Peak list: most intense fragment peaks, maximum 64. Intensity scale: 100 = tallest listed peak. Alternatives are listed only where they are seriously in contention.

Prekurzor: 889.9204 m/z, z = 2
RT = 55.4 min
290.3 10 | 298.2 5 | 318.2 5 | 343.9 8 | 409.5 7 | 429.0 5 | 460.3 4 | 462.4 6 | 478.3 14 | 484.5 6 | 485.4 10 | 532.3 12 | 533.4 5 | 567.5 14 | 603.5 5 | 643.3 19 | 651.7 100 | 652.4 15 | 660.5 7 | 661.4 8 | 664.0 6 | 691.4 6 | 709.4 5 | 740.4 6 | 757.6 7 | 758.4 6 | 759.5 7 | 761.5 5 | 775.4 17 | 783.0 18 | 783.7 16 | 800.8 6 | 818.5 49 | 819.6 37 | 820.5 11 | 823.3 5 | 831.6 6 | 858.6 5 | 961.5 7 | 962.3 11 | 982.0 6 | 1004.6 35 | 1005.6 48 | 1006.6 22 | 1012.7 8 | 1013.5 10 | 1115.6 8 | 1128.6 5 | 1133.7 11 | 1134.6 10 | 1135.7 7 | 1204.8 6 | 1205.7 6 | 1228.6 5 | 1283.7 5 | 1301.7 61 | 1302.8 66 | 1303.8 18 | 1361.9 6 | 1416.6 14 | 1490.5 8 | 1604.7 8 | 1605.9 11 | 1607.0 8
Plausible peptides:
1. TNFDPAEWGTKIEDR (confident)
Modifications: none
Precursor error: -0.5 ppm
Backbone bonds with an ion: 11 of 14
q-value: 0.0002
Taxon: Sus scrofa
Order taken from the database: T1-F3, I12-E13
Labelled peaks: [(290.3, "y2"), (460.3, "b4-H2O"), (478.3, "b4"), (532.3, "y4"), (533.4, "y4 isotope"), (567.5, "y9 2+"), (651.7, "y11 2+"), (660.5, "y5"), (761.5, "y6"), (775.4, "b7"), (818.5, "y7"), (961.5, "b8"), (1004.6, "y8"), (1115.6, "y9-H2O"), (1133.7, "y9"), (1204.8, "y10"), (1283.7, "y11-H2O"), (1301.7, "y11"), (1416.6, "y12"), (1604.7, "b14")]

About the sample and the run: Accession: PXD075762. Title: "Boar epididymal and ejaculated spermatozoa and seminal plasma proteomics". Sampled organism(s): Sus scrofa domesticus. The study characterises the proteomes of boar epididymal spermatozoa, ejaculated spermatozoa and seminal plasma to identify seminal plasma proteins bound to ejaculated sperm. Pooled samples from several boars were separated by SDS-PAGE into 20 gel bands each, and each band was analysed by nanoLC-MS/MS, in technical triplicate for the sperm samples. Experimental condition: strain: Pietrain; material: epididymal spermatozoa; health: mature fertile; fraction: gel band 15; extract: SDS extraction, SDS-PAGE in-gel tryptic digest. Protease for the digest: trypsin. Instrument used: LTQ Orbitrap Velos. Fragmentation used: CID. Fragments were measured at unit resolution, so match them within 0.5 m/z.